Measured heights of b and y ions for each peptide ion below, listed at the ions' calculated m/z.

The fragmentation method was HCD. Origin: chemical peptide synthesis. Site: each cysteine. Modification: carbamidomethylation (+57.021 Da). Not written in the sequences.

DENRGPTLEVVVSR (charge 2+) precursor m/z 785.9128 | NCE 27
[
728.399		999 [y13++]
663.878		839 [y12++]
1056.605		210 [y10]
515.221		140 [b4]
175.119		130 [y1]
559.356		110 [y5]
1012.469		100 [b9]
999.583		70 [y9]
1396.707		60 [b13]
1210.606		50 [b11]
262.151		40 [y2]
361.219		40 [y3]
460.288		40 [y4]
688.399		40 [y6]
1111.538		40 [b10]
556.273		30 [b10++]
605.807		30 [b11++]
606.857		30 [y11++]
1309.675		30 [b12]
245.077		20 [b2]
506.738		20 [b9++]
572.242		20 [b5]
770.343		20 [b7]
801.483		20 [y7]
]

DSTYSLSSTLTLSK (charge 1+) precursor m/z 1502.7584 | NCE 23
[
1387.731		999 [y13]
1156.537		746 [b11]
836.472		650 [y8]
448.277		566 [y4]
1356.653		470 [b13]
749.440		445 [y7]
561.361		397 [y5]
1269.621		397 [b12]
1055.489		373 [b10]
1036.589		349 [y10]
949.556		265 [y9]
942.405		241 [b9]
662.408		217 [y6]
]

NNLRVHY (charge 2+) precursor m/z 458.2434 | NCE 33
[
182.081		999 [y1]
597.347		939 [b5]
498.278		863 [b4]
687.394		741 [y5]
319.140		620 [y2]
734.406		454 [b6]
574.310		439 [y4]
801.437		424 [y6]
229.093		409 [b2]
367.706		394 [b6++]
401.222		212 [y6++]
418.208		166 [y3]
342.177		91 [b3]
344.200		61 [y5++]
249.643		45 [b4++]
]